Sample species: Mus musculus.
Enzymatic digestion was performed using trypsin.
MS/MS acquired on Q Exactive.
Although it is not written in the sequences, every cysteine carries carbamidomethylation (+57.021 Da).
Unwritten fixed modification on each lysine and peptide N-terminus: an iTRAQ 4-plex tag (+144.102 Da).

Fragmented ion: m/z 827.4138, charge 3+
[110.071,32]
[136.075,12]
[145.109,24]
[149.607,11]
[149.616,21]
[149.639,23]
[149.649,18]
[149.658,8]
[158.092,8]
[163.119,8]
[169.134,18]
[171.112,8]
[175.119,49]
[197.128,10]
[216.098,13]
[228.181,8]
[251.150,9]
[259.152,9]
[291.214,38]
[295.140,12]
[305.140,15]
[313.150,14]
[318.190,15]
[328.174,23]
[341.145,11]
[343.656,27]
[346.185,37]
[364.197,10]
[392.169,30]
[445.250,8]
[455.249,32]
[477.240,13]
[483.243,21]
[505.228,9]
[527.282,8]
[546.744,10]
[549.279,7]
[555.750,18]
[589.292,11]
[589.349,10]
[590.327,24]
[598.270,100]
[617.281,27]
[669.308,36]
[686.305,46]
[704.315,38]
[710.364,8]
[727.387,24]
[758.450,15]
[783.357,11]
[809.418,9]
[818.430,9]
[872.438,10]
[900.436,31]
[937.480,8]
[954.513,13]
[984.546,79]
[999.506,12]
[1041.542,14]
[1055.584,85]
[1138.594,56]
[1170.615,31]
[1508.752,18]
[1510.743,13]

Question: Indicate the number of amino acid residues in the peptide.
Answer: The peptide has 22 residues.

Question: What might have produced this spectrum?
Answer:
1. CSPQSPVVAGNTPSQVHLNSTR: probable, 90%

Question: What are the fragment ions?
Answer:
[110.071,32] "imm(H)"
[136.075,12] "?"
[145.109,24] "intact tag"
[149.607,11] "?"
[149.616,21] "?"
[149.639,23] "?"
[149.649,18] "?"
[149.658,8] "?"
[158.092,8] "y1-NH3"
[163.119,8] "?"
[169.134,18] "?"
[171.112,8] "?"
[175.119,49] "y1"
[197.128,10] "?"
[216.098,13] "?"
[228.181,8] "?"
[251.150,9] "?"
[259.152,9] "?"
[291.214,38] "?"
[295.140,12] "int SPQ-H2O"
[305.140,15] "b1"
[313.150,14] "int SPQ"
[318.190,15] "?"
[328.174,23] "?"
[341.145,11] "?"
[343.656,27] "?"
[346.185,37] "?"
[364.197,10] "y6++"
[392.169,30] "b2"
[445.250,8] "?"
[455.249,32] "?"
[477.240,13] "y4"
[483.243,21] "?"
[505.228,9] "?"
[527.282,8] "?"
[546.744,10] "?"
[549.279,7] "int PSQVH"
[555.750,18] "?"
[589.292,11] "a4"
[589.349,10] "?"
[590.327,24] "y5"
[598.270,100] "?"
[617.281,27] "b4"
[669.308,36] "?"
[686.305,46] "b5-H2O"
[704.315,38] "b5"
[710.364,8] "y6-NH3"
[727.387,24] "y6"
[758.450,15] "?"
[783.357,11] "b6-H2O"
[809.418,9] "y7-NH3"
[818.430,9] "?"
[872.438,10] "a7"
[900.436,31] "b7"
[937.480,8] "y8-NH3"
[954.513,13] "y8"
[984.546,79] "?"
[999.506,12] "b8"
[1041.542,14] "y9"
[1055.584,85] "?"
[1138.594,56] "y10"
[1170.615,31] "?"
[1508.752,18] "?"
[1510.743,13] "?"

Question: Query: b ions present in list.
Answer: b1, b2, b4, b5, b7 and b8.

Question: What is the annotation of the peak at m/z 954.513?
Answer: The signal at m/z 954.513 corresponds to y8, namely the last 8 residues (QVHLNSTR), charge 1+.